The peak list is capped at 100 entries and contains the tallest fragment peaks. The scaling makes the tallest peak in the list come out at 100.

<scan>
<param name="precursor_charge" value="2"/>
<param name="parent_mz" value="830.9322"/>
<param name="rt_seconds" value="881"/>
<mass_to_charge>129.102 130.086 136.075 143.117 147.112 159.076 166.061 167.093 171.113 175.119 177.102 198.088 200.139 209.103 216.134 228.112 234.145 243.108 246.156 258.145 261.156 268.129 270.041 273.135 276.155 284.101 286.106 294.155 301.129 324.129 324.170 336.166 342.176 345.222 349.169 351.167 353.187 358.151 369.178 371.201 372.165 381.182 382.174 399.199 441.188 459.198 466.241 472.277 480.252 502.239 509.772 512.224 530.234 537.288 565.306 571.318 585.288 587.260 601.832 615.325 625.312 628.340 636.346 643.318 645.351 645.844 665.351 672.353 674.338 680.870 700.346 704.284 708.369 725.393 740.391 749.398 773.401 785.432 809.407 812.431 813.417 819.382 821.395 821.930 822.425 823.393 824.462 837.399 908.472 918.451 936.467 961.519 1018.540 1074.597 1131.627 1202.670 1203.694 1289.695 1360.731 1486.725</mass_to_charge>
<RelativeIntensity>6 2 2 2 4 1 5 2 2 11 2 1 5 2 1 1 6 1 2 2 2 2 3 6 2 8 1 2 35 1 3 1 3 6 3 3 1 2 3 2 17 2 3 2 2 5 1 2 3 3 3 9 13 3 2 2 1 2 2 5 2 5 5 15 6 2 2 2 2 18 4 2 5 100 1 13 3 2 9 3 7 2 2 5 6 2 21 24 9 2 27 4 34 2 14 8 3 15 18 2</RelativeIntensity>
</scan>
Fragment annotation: 136.075 [imm Y] | 143.117 [int VA-CO] | 159.076 [int AS] | 171.113 [int VA] | 175.119 [y1] | 209.103 [int HA] | 246.156 [y2] | 273.135 [a2] | 294.155 [int H[+57.0215]V] | 301.129 [b2] | 345.222 [y3] | 372.165 [b3] | 441.188 [b4-H2O] | 459.198 [b4] | 466.241 [int SAIH[+57.0215]] | 502.239 [a5] | 509.772 [y9(2+)] | 512.224 [b5-H2O] | 530.234 [b5] | 571.318 [y5] | 601.832 [y11(2+)] | 615.325 [a6] | 625.312 [b6-H2O] | 628.340 [y6] | 636.346 [y12-H2O(2+)] | 643.318 [b6] | 645.351 [y12(2+)] | 672.353 [y13-NH3(2+)] | 680.870 [y13(2+)] | 725.393 [y7] | 740.391 [y14-H2O(2+)] | 749.398 [y14(2+)] | 809.407 [a7] | 819.382 [b7-H2O] | 821.930 [precursor-H2O(2+)] | 822.425 [precursor-H2O(2+) 13C] | 824.462 [y8] | 837.399 [b7] | 908.472 [a8] | 918.451 [b8-H2O] | 936.467 [b8] | 1018.540 [y9] | 1131.627 [y10] | 1202.670 [y11] | 1289.695 [y12] | 1360.731 [y13]
Sequence: YHASAIH[+57.0215]VPGPEVAR
P(correct): 0.90
Close rivals: none in contention
Chemical formula: C74H113N23O21
Calculated monoisotopic mass: 1659.8481 Da
Backbone bonds with an ion: 13 of 14
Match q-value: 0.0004

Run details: Derived from Arabidopsis thaliana. Sample conditions: material: anthers; time: flower stage 12-15; extract: immunoprecipitate. The digest was prepared with trypsin. Instrument: LTQ, HCD.